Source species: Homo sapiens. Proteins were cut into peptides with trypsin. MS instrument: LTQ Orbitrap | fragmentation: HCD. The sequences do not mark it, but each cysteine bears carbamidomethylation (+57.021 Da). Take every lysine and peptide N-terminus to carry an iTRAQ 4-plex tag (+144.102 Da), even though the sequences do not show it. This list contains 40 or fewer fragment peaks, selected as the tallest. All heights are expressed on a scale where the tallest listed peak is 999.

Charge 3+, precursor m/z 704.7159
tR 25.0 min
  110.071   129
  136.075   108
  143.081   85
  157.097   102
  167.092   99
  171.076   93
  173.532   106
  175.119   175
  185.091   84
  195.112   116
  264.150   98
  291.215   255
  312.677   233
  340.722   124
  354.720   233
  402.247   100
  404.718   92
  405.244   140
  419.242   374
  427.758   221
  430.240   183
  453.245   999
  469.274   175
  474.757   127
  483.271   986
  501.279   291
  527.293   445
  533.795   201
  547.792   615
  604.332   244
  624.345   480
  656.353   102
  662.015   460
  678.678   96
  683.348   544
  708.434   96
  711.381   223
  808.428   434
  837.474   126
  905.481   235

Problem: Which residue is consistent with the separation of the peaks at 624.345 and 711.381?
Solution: It works out to 87.036, which fits serine (S) (residue mass 87.032).

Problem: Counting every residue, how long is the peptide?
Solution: 16 amino acid residues.

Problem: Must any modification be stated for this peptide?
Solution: No, there is none to report.

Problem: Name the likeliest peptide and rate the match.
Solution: {"KYQEQELPPSPPSAPR": "99%"}

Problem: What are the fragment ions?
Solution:
ion	m/z
imm Y	136.075
internal-PS-CO	157.097
y1	175.119
internal-PS	185.091
internal-PP	195.112
y5^2	264.150
y6^2	312.677
b3^2	354.720
y8^2	404.718
b4^2	419.242
y4	430.240
y9^2	453.245
b5-NH3^2	474.757
b5^2	483.271
y10-NH3^2	501.279
y5	527.293
b6^2	547.792
b7^2	604.332
y6	624.345
b3	708.434
y7	711.381
y8	808.428
b4	837.474
y9	905.481

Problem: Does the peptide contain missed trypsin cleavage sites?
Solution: No cut occurred after K1, so the count is 1.

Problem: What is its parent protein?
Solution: Ras-related protein R-Ras (RRAS, P10301), residues 192 to 207.

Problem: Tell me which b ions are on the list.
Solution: b3, b4, b5, b6 and b7.

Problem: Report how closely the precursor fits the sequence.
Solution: We calculate m/z 704.7158, so the error is +0.2 ppm.